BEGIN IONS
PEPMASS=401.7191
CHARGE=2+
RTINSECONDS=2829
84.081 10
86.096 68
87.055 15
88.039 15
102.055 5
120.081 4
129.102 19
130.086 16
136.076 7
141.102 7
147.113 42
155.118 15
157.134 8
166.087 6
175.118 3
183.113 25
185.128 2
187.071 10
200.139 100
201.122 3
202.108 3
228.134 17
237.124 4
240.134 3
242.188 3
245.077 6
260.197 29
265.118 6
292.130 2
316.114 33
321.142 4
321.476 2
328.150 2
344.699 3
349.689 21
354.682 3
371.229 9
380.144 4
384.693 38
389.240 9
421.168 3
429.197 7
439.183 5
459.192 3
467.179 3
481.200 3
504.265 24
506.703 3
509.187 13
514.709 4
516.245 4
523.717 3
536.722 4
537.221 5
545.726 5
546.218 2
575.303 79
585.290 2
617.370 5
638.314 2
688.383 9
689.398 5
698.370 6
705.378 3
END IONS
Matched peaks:
147.113,y1
260.197,y2
389.240,y3
504.265,y4
575.303,y5
688.383,y6
344.699,y6(2+)
228.134,b2
129.102,y1-H2O
130.086,y1-NH3
242.188,y2-H2O
371.229,y3-H2O
638.314,b6-H2O
87.055,a1
200.139,a2
157.134,internal LA-CO
185.128,internal LA
187.071,internal AD
245.077,internal DE
316.114,internal ADE
429.197,internal LADE
84.081,K-NH3 immonium
86.096,L/I immonium
88.039,D immonium
102.055,E immonium
Top hit: NLADEIK
Conf.: 99%
Modified residues: none
Theoretical neutral mass: 801.4232 Da
Bond coverage: 6 of 6
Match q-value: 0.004

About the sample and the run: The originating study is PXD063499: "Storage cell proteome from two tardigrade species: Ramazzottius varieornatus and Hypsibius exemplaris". Species in the dataset: Ramazzottius varieornatus and Hypsibius exemplaris. Sample details: material: storage cells; treatment: starved 48 h. Digest: trypsin. Acquisition: HCD on Orbitrap Exploris 480.